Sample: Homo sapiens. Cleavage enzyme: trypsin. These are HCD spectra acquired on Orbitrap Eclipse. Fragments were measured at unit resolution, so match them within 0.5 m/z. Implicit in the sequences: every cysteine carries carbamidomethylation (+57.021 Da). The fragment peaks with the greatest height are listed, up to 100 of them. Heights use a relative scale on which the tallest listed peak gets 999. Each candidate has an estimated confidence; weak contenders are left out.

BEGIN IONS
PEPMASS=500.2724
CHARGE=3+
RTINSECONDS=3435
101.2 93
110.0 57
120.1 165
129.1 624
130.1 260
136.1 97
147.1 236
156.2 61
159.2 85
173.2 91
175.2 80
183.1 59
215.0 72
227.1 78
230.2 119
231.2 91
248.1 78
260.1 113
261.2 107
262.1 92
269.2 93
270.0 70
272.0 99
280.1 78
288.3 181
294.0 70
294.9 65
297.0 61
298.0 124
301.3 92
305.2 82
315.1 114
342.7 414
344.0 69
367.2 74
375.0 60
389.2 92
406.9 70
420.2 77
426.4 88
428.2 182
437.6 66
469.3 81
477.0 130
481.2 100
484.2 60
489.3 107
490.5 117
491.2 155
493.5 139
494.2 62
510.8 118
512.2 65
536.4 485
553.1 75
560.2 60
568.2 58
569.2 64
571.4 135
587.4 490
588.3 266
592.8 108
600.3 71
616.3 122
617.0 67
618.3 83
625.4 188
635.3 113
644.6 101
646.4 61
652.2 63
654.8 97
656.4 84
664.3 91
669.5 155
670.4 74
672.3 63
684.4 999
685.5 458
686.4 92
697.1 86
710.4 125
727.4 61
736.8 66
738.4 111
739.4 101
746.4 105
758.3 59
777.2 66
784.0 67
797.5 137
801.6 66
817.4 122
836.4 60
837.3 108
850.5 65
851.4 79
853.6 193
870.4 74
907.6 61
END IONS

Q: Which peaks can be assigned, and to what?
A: 175.2 y1, 490.5 y4, 587.4 y5, 684.4 y6, 342.7 y6++, 406.9 y7++, 536.4 y10++, 592.8 y11++, 315.1 b2, 428.2 b3, 101.2 a1, 159.2 Imm-W, 685.5 y6 M+1

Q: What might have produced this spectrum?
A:
* QWLSATKPPLSDR (99%)

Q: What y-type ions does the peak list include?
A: y1, y4, y5, y6, y7, y10 and y11.

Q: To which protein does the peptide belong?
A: Ectopic P granules protein 5 homolog (EPG5, Q9HCE0), residues 1773 to 1785.

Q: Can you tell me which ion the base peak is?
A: Peak m/z 684.4 -> y6: the last 6 residues (PPLSDR), charge 1+.

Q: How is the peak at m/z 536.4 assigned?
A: At m/z 536.4 the ion is y10++, which denotes the last 10 residues (SATKPPLSDR), charge 2+.